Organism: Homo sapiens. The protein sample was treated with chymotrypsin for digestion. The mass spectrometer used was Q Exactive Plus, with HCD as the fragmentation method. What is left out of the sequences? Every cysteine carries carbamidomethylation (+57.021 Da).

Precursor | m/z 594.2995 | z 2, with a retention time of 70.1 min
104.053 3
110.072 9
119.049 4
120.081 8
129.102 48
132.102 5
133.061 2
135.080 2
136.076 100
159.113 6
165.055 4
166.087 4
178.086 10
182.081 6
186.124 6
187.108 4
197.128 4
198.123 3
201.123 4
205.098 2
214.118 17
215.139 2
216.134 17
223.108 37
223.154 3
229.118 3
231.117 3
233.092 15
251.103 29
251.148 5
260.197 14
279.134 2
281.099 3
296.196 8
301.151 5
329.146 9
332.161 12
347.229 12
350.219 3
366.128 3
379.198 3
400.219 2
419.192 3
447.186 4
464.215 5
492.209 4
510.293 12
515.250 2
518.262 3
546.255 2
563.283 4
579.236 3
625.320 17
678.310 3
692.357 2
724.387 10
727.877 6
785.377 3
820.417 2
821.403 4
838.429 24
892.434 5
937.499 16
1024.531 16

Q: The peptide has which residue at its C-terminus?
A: L/I (leucine or isoleucine).

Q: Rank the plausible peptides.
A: YSVNVDYSKL
Probability: 0.99

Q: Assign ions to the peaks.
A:
y1: 132.102
Imm-Y: 136.076
int. SV-CO: 159.113
int. VN-CO: 186.124
int. SV: 187.108
int. SK-H2O: 198.123
int. VN: 214.118
int. SK: 216.134
a2: 223.108
b2-H2O: 233.092
b2: 251.103
y2: 260.197
int. SVN: 301.151
int. NVD: 329.146
b3-H2O: 332.161
y3: 347.229
int. DYS: 366.128
int. YSK: 379.198
int. SVNV: 400.219
b4-NH3: 447.186
b4: 464.215
int. NVDY: 492.209
y4: 510.293
b5-NH3: 546.255
b5: 563.283
y5: 625.320
b6: 678.310
y6: 724.387
y7-H2O: 820.417
y7-NH3: 821.403
y7: 838.429
y8: 937.499
y9: 1024.531